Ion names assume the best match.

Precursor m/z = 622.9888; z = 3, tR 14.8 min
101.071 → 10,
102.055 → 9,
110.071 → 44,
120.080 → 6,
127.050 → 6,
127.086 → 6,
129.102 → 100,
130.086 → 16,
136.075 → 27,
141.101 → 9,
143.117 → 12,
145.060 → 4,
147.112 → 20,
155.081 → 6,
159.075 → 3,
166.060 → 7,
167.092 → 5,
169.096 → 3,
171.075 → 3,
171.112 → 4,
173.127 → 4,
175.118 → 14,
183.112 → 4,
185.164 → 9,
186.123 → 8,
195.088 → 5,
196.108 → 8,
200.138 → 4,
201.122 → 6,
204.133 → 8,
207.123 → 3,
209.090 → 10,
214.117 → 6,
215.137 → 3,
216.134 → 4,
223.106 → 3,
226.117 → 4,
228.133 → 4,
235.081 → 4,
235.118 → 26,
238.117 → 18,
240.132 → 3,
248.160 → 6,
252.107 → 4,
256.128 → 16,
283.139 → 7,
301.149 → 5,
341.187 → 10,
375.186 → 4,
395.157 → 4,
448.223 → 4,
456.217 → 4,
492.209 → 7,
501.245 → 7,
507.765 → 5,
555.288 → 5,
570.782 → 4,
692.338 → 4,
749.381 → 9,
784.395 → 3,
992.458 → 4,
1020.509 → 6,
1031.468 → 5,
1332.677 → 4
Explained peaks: {"147.11": "y1", "204.13": "y2", "341.19": "y3", "456.22": "y4", "555.29": "y5", "692.34": "y6", "749.38": "y7", "375.19": "y7++", "1020.51": "y10", "1332.68": "y13", "301.15": "b2", "129.10": "y1-H2O", "130.09": "y1-NH3", "186.12": "y2-H2O", "283.14": "b2-H2O", "145.06": "a1", "110.07": "imm(H)"}
Possible peptides:
* [Carbamidomethyl]-DKPHVNVGTIGHVDHGK	50%
* D[Carbamidomethyl]KPHVNVGTIGHVDHGK	10%
* DK[Carbamidomethyl]PHVNVGTIGHVDHGK	5%
* other	35%
The peaks do not settle the modification site.

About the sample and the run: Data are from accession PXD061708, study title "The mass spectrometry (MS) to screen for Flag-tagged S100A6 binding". The sample was taken from Homo sapiens. Conditions of this sample: strain: HEK-293T; material: cell lysate; treatment: anti-Flag pull-down of Flag-S100A6; genotype: overexpression of Flag-S100A6; extract: anti-Flag immunoprecipitate, SDS-PAGE gel band. Proteolysis was carried out with trypsin. Tandem mass spectra were obtained on Q Exactive by means of HCD fragmentation.